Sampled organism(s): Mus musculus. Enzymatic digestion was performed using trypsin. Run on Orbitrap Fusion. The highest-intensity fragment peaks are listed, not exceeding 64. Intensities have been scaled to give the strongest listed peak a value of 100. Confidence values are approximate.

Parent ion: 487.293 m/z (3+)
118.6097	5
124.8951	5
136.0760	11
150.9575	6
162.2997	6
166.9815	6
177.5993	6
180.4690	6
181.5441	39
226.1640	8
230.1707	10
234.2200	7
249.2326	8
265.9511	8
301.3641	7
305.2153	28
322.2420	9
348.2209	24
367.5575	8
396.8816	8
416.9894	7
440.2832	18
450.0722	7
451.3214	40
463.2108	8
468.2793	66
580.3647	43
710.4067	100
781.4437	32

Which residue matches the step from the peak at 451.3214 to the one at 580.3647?
A gap of 129.0433 fits glutamate (E), residue mass 129.0426.

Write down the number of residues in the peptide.
It contains 7 residues.

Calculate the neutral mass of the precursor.
M = (m/z − 1.00728) × 3 = 1458.857 Da.

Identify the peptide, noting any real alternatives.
{"[TMTpro]-YLEAVEK[TMTpro]": "strong, 95%"}

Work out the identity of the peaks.
451.3214 = y1, 226.1640 = y1++, 580.3647 = y2, 468.2793 = b1, 710.4067 = b3, 781.4437 = b4, 440.2832 = a1, 136.0760 = Y immonium, 305.2153 = cleaved tag

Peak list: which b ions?
b1, b3 and b4.

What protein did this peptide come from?
RNA-binding protein Ro60 (RO60, O08848), residues 228 to 234.

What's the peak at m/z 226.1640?
That's y1++ at m/z 226.1640, in other words the last residue (K), charge 2+.